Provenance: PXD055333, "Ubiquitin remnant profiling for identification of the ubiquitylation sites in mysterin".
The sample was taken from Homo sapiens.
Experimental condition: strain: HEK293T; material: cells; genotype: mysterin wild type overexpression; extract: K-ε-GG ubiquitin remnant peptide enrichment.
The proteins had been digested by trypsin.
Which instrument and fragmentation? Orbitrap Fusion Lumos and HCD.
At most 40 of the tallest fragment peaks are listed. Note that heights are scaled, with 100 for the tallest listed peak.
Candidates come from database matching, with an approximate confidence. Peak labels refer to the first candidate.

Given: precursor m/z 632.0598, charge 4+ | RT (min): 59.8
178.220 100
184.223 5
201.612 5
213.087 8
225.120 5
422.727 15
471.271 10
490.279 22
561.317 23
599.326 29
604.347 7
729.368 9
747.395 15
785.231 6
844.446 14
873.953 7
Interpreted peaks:
213.087 internal-PD
422.727 y7 2+
471.271 b5
490.279 y4
561.317 y5
599.326 b6
747.395 y6
844.446 y7
Proposed peptides:
1. RAAATQPDAK[GG]DTPDEPWAFPAR, 90%
Molecular formula: C110H165N33O36
Bonds covered: 6 of 21
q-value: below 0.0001
Source protein: Staphylococcal nuclease domain-containing protein 1 (SND1, Q7KZF4)
Residues: 62-83
Organism: Homo sapiens